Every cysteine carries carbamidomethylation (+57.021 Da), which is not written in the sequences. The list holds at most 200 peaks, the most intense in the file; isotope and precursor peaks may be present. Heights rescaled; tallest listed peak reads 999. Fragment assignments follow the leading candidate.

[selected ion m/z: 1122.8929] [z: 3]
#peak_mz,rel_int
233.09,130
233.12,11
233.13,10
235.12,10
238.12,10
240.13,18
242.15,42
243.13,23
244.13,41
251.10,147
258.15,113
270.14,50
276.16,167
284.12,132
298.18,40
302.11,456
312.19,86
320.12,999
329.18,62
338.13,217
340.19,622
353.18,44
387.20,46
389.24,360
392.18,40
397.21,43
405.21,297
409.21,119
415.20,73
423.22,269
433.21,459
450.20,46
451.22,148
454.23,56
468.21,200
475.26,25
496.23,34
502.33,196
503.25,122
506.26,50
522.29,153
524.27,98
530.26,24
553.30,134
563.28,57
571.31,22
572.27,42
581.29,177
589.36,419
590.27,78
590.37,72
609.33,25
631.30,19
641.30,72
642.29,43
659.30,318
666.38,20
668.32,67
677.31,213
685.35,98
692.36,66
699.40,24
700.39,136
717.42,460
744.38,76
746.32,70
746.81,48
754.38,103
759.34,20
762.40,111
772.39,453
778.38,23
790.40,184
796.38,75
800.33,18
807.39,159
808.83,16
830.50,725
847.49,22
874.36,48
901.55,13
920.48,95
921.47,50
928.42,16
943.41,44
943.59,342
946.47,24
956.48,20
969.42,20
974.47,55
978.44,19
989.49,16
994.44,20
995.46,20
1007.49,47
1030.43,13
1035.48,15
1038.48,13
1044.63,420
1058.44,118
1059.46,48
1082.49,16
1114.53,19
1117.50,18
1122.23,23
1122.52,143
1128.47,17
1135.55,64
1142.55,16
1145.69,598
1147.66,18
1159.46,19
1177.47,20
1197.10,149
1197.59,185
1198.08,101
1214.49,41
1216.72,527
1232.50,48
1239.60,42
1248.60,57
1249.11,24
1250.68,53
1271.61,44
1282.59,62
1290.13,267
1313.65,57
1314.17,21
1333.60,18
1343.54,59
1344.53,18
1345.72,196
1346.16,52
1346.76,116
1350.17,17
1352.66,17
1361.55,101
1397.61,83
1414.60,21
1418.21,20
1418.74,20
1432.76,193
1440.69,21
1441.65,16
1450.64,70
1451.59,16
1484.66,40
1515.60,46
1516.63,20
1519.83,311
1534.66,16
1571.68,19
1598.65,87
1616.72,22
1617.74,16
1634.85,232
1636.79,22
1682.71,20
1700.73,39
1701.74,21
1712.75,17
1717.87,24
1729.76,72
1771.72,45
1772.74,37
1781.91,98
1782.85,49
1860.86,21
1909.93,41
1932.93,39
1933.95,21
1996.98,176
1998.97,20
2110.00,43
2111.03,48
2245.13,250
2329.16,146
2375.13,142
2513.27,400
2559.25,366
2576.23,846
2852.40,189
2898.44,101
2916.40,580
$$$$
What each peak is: b2-H2O (233.09); LQ internal (242.15); EI internal (243.13); b2 (251.10); y2-H2O (258.15); y2 (276.16); PAD internal (284.12); SIP internal (298.18); b3-H2O (320.12); LSQ internal (329.18); b3 (338.13); IPE internal (340.19); PSPA internal (353.18); y3 (389.24); PADL internal (397.21); a4 (423.22); b4-H2O (433.21); b4 (451.22); PSPAD internal (468.21); y4 (502.33); PEIPS internal (524.27); b5-H2O (530.26); PSPADL internal (581.29); y5 (589.36); b6-H2O (659.30); b6 (677.31); y6-H2O (699.40); y6-NH3 (700.39); y6 (717.42); a7 (762.40); b7-H2O (772.39); b7 (790.40); y7 (830.50); y8 (943.59); y17-H2O^2 (946.47); b9-H2O (956.48); y9 (1044.63); y10 (1145.69); y22^2 (1197.10); y11 (1216.72); b12-H2O (1239.60); y14 (1519.83); y15 (1634.85); y16 (1781.91); y17 (1909.93); y18 (1996.98); y24-CH4SO (2513.27); y24-H2O (2559.25); y27-H2O (2898.44)
Top candidate: YSSIPEIPSPADLSQM(+15.99)DSSEATTLLQSLLEK [0.99]
Molecular formula: C145H236N34O55S
Calculated mass: 3365.6436 Da
Precursor error: +3.9 ppm
Intensity explained: 56%
Backbone bonds with an ion: 21 of 30
Measured neutral mass: 3365.657 Da
Residues the ladder does not order: Y1-S2, P5-E6, P8-S9, P10-L13, S18-E20, E30-K31

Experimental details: The sample was taken from Sordaria macrospora. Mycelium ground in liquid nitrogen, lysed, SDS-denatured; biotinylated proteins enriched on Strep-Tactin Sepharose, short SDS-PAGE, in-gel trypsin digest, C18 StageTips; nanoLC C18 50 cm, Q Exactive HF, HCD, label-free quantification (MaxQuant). The sample: material: mycelium; medium: Sordaria Westergaard's medium with 50 nM biotin and 40 mg/L arginine; time: 4 days growth; treatment: biotin boost 10 µM, 30 min; extract: biotin affinity purification (Strep-Tactin). The enzyme used for digestion was trypsin. Note that the instrument was Q Exactive HF. Charge deconvolution was applied to those fragments whose charge was readable.